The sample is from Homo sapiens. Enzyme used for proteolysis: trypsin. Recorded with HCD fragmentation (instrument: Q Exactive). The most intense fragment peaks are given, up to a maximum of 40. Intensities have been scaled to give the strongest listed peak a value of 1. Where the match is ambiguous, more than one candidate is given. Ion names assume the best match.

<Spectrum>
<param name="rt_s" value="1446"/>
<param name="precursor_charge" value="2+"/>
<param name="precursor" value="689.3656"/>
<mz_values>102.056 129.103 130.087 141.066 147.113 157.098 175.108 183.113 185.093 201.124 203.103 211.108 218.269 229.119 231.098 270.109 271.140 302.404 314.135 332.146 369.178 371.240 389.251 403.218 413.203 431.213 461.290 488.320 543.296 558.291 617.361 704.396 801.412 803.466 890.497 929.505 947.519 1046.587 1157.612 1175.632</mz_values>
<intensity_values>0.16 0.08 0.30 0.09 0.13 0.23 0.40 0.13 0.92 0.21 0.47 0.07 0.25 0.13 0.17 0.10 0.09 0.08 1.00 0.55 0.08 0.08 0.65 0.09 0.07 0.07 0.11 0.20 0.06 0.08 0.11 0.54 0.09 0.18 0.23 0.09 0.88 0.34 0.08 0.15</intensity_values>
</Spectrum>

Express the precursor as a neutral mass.
Using (m/z − 1.00728) × 2, the mass is 1376.717 Da.

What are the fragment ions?
m/z 147.11: y1 +K
m/z 389.25: y2 +K(gg)
m/z 488.32: y3 +V
m/z 617.36: y4 +E
m/z 704.40: y5 +S
m/z 803.47: y6 +V
m/z 890.50: y7 +S
m/z 947.52: y8 +G
m/z 1046.59: y9 +V
m/z 1175.63: y10 +E
m/z 203.10: b2 +TT
m/z 332.15: b3 +E
m/z 431.21: b4 +V
m/z 129.10: y1-H2O
m/z 130.09: y1-NH3
m/z 371.24: y2-H2O
m/z 929.51: y8-H2O
m/z 1157.61: y10-H2O
m/z 185.09: b2-H2O
m/z 314.14: b3-H2O
m/z 413.20: b4-H2O
m/z 175.11: a2
m/z 403.22: a4
m/z 157.10: internal VG
m/z 201.12: internal EV-CO
m/z 211.11: internal EV-H2O
m/z 229.12: internal EV
m/z 231.10: internal TE
m/z 558.29: internal SEVK(gg)
m/z 102.06: imm(E)

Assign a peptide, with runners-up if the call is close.
TTEVGSVSEVK(gg)K
Conf.: 0.99
Lower-ranked matches: none found

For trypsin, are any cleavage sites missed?
The peptide contains none.

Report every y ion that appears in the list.
y1, y2, y3, y4, y5, y6, y7, y8, y9 and y10.

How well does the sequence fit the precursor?
The m/z calculates to 689.3646, so the error is +1.4 ppm.